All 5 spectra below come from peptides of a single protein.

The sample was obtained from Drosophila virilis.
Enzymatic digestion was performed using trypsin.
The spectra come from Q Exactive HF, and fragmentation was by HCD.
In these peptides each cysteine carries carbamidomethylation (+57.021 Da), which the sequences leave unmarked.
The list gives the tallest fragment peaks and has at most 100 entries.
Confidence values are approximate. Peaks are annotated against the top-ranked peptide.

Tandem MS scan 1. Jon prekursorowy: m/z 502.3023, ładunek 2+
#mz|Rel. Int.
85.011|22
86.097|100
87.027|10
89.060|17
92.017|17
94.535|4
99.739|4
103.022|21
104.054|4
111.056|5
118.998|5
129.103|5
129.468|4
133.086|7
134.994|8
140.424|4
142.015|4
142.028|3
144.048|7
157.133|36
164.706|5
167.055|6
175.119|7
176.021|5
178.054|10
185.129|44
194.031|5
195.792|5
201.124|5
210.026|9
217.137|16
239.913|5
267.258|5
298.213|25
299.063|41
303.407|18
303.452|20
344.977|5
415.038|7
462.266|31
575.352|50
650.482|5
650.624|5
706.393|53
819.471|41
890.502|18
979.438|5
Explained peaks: 175.119 -> y(1) +R; 462.266 -> y(4) +SSL; 575.352 -> y(5) +L; 706.393 -> y(6) +M; 819.471 -> y(7) +L; 185.129 -> b(2) +LA; 298.213 -> b(3) +L; 157.133 -> a(2); 201.124 -> LS internal; 86.097 -> immonium L/I; 104.054 -> immonium M
Best match: LALMLSSLR
Match confidence: high
Not ruled out: nothing close

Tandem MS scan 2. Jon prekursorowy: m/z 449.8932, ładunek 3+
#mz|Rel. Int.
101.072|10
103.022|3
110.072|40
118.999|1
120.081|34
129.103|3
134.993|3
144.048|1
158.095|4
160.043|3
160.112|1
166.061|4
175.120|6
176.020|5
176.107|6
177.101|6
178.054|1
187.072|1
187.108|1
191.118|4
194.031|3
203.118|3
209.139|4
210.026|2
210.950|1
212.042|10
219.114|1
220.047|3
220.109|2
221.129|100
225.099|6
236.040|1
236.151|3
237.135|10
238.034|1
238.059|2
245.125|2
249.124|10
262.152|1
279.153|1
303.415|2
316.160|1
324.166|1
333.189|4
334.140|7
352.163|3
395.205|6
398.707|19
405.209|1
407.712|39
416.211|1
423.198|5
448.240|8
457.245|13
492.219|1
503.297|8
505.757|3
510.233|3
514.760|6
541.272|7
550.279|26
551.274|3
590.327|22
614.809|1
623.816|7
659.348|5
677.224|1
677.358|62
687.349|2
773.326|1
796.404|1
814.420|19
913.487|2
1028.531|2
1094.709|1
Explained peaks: 175.120 -> y(1) +R; 262.152 -> y(2) +S; 333.189 -> y(3) +A; 503.297 -> y(5) +GL; 590.327 -> y(6) +S; 677.358 -> y(7) +S; 814.420 -> y(8) +H; 407.712 -> y(8)^2; 913.487 -> y(9) +V; 457.245 -> y(9)^2; 514.760 -> y(10)^2 +D; 550.279 -> y(11)^2 +A; 623.816 -> y(12)^2 +F; 416.211 -> y(12)^3; 249.124 -> b(2) +TF; 423.198 -> b(8)^2; 158.095 -> y(1)-NH3; 245.125 -> y(2)-NH3; 316.160 -> y(3)-NH3; 659.348 -> y(7)-H2O; 796.404 -> y(8)-H2O; 398.707 -> y(8)-H2O^2; 448.240 -> y(9)-H2O^2; 505.757 -> y(10)-H2O^2; 541.272 -> y(11)-H2O^2; 614.809 -> y(12)-H2O^2; 221.129 -> a(2); 187.072 -> AD internal; 191.118 -> FA-CO internal; 209.139 -> VH-CO internal; 219.114 -> FA internal; 225.099 -> HS internal; 237.135 -> VH internal; 324.166 -> VHS internal; 334.140 -> FAD internal; 352.163 -> DVH internal; 110.072 -> immonium H; 120.081 -> immonium F
Best match: TFADVHSSGLASR
Match confidence: high
Not ruled out: nothing close

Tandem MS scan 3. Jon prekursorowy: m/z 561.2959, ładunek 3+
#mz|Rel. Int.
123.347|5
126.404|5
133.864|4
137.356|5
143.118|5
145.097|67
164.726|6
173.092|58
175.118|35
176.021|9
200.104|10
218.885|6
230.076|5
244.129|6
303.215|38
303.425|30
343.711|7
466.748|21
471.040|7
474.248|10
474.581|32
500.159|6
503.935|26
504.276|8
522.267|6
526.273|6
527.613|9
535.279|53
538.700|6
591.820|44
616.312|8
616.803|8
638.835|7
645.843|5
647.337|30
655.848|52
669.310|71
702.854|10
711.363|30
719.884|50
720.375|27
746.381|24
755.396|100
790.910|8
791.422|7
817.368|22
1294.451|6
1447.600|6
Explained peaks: 175.118 -> y(1) +R; 466.748 -> y(8)^2; 535.279 -> y(9)^2 +H; 591.820 -> y(10)^2 +L; 655.848 -> y(11)^2 +Q; 719.884 -> y(12)^2 +Q; 755.396 -> y(13)^2 +A; 503.935 -> y(13)^3; 790.910 -> y(14)^2 +A; 527.613 -> y(14)^3; 173.092 -> b(2) +TA; 244.129 -> b(3) +A; 526.273 -> y(9)-H2O^2; 647.337 -> y(11)-NH3^2; 711.363 -> y(12)-NH3^2; 145.097 -> a(2); 200.104 -> AQ internal
Best match: TAAQQLHTNLGSRER
Match confidence: high
Not ruled out: nothing close

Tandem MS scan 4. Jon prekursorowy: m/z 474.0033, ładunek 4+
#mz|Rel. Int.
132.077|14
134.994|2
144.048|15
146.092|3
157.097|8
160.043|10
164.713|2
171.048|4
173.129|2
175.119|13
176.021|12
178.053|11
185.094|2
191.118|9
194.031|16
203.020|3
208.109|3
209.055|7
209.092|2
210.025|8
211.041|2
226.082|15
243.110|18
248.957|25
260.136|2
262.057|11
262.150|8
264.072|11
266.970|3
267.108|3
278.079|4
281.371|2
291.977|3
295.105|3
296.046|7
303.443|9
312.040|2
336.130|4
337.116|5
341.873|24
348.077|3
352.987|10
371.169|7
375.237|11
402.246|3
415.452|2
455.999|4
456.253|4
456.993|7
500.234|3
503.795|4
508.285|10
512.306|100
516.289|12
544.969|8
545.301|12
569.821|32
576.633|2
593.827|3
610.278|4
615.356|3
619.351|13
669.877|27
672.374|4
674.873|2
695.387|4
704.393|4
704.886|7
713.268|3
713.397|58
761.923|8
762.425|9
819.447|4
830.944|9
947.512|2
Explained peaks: 175.119 -> y(1) +R; 262.150 -> y(2) +S; 375.237 -> y(3) +L; 512.306 -> y(8)^2; 341.873 -> y(8)^3; 569.821 -> y(9)^2 +D; 619.351 -> y(10)^2 +V; 669.877 -> y(11)^2 +T; 713.397 -> y(12)^2 +S; 761.923 -> y(13)^2 +P; 508.285 -> y(13)^3; 243.110 -> b(2) +NQ; 371.169 -> b(3) +Q; 503.795 -> y(8)-NH3^2; 704.393 -> y(12)-H2O^2; 704.886 -> y(12)-NH3^2; 226.082 -> b(2)-NH3; 157.097 -> PS-CO internal; 185.094 -> PS internal; 267.108 -> EH internal; 500.234 -> PSTVD internal; 762.425 -> y(13)^2 13C
Best match: NQQPSTVDLRLEHLSR
Match confidence: high
Not ruled out: nothing close

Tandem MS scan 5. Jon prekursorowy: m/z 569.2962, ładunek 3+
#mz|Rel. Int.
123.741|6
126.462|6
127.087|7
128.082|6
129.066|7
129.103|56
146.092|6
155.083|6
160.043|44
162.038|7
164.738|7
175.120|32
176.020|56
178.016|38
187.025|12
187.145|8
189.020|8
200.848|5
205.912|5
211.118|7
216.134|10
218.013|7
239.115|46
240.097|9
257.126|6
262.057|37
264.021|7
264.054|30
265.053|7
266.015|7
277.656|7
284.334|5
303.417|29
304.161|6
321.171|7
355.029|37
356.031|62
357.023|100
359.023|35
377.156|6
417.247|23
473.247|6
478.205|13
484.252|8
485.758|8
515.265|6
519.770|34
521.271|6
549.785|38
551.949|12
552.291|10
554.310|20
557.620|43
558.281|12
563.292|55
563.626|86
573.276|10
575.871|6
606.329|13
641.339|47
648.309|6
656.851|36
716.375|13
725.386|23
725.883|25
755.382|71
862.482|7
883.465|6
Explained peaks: 175.120 -> y(1) +R; 304.161 -> y(2) +E; 417.247 -> y(3) +L; 554.310 -> y(4) +H; 277.656 -> y(4)^2; 641.339 -> y(5) +S; 321.171 -> y(5)^2; 755.382 -> y(6) +N; 883.465 -> y(7) +K; 485.758 -> y(8)^2 +S; 521.271 -> y(9)^2 +A; 549.785 -> y(10)^2 +G; 606.329 -> y(11)^2 +L; 656.851 -> y(12)^2 +T; 725.386 -> y(13)^2 +H; 257.126 -> b(2) +QQ; 716.375 -> y(13)-H2O^2; 239.115 -> b(2)-H2O; 240.097 -> b(2)-NH3; 377.156 -> b(3)-NH3; 478.205 -> b(4)-NH3; 648.309 -> b(6)-NH3; 563.292 -> precursor-H2O^3; 563.626 -> precursor-NH3^3; 129.066 -> GA internal; 216.134 -> SK internal; 725.883 -> y(13)^2 13C
Best match: QQHTLGASKNSHLER
Match confidence: high
Not ruled out: nothing close

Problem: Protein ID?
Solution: Uncharacterized protein (Dvir\GJ10887, B4M473).

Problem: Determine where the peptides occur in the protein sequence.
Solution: TAAQQLHTNLGSRER (32-46), TFADVHSSGLASR (94-106), NQQPSTVDLRLEHLSR (413-428), QQHTLGASKNSHLER (503-517), LALMLSSLR (523-531).

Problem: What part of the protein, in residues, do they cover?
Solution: Covered: 68 of 1031 residues = 7%.